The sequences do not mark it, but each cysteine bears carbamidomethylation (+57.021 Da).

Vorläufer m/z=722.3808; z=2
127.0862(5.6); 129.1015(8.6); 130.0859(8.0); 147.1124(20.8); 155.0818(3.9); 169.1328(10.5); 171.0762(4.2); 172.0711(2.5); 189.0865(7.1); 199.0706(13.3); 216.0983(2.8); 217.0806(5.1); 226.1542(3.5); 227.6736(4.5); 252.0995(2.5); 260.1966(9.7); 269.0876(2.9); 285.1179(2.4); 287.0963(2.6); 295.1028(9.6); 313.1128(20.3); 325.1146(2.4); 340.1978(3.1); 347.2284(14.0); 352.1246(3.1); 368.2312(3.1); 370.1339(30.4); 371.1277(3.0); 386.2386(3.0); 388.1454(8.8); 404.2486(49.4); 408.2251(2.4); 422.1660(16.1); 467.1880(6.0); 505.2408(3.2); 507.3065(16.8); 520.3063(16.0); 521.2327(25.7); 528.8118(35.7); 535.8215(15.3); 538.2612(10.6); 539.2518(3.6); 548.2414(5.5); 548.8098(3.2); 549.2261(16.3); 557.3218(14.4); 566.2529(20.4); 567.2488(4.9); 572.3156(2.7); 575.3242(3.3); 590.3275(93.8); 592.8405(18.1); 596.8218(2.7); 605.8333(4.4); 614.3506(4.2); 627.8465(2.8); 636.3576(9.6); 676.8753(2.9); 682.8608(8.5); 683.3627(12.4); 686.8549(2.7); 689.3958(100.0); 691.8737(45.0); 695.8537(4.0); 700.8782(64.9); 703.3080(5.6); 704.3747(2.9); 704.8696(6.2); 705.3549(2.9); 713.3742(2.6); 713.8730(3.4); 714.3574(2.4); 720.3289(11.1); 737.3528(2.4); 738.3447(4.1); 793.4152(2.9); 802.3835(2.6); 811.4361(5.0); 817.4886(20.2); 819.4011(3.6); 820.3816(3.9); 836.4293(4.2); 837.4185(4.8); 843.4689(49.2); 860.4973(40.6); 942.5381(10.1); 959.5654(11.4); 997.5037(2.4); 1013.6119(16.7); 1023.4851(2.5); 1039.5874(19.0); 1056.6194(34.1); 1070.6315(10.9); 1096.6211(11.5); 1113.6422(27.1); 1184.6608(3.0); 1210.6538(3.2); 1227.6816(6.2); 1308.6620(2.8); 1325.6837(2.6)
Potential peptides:
- ESNGPVK(carb)VWGSIK (probable)
Formula: C64H102N18O20 | Calculated mass: 1442.7518 Da | Share of listed intensity explained: 60% | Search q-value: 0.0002 | From protein: Superoxide dismutase [Cu-Zn] (SOD1, P00441) | Order not fixed by the main ion series: E1-S2
Fragment ions:
147.1124 y1
260.1966 y2
347.2284 y3
404.2486 y4
590.3275 y5
689.3958 y6
860.4973 y7
959.5654 y8
1056.6194 y9
528.8118 y9++
1113.6422 y10
557.3218 y10++
1227.6816 y11
614.3506 y11++
217.0806 b2
388.1454 b4
129.1015 y1-H2O
130.0859 y1-NH3
386.2386 y4-H2O
572.3156 y5-H2O
843.4689 y7-NH3
942.5381 y8-NH3
1039.5874 y9-NH3
1096.6211 y10-NH3
548.8098 y10-NH3++
1210.6538 y11-NH3
605.8333 y11-NH3++
199.0706 b2-H2O
313.1128 b3-H2O
370.1339 b4-H2O
467.1880 b5-H2O
566.2529 b6-H2O
737.3528 b7-H2O
738.3447 b7-NH3
836.4293 b8-H2O
1023.4851 b9-NH3
189.0865 a2
713.3742 p-H2O++
713.8730 p-NH3++
127.0862 internal GP-CO
155.0818 internal GP
172.0711 internal NG
368.2312 internal PVK(carb)

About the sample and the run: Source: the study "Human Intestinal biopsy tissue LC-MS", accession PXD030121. The biological source of the sample is Homo sapiens. Conditions of this sample: material: colon biopsy tissue; clinical group: severe ulcerative colitis; treatment: none (no infliximab history). Enzyme: trypsin. The spectra come from Orbitrap Exploris 480, and fragmentation was by HCD.